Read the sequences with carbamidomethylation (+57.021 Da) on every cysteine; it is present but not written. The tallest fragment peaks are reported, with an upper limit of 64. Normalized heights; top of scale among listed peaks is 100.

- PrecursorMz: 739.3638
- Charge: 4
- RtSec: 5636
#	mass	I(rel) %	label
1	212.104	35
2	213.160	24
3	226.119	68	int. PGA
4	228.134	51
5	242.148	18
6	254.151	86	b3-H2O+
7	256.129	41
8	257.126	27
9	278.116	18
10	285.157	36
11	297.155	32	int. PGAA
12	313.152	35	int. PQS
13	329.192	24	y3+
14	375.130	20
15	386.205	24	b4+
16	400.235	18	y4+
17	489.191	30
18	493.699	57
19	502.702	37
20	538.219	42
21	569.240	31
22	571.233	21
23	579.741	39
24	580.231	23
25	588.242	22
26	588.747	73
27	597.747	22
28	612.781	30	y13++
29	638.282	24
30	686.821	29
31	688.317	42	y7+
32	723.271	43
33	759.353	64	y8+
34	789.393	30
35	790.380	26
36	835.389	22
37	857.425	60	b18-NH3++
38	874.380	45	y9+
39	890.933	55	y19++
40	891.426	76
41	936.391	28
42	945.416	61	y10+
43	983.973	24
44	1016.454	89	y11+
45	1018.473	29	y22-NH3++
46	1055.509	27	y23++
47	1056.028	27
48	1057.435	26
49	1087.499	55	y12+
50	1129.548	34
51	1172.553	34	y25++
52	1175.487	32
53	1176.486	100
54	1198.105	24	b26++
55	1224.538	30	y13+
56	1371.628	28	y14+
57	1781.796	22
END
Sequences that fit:
- ASLNPQSFGSGKPGAAIFHAAADAAGCAPGR: confident, 99%
PTMs: only the fixed ones
Precursor error: +0.3 ppm
Backbone bonds with an ion: 15 of 30
Neutral mass: 2953.426 Da
Residues whose order the peaks leave open: A1-N4, P5-Q6, S7-F8, G9-K12, P13-I17, A25-G26, P29-R31

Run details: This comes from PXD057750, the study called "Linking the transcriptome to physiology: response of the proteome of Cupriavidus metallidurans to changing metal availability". The sample was taken from Cupriavidus metallidurans CH34. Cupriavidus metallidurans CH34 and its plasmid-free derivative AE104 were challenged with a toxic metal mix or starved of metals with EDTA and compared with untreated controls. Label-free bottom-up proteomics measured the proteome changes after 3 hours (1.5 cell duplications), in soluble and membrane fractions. Sample conditions: medium: Tris-buffered mineral salt medium with sodium gluconate. Peptides were produced with trypsin as the protease. Measured on Orbitrap Exploris 480 (HCD).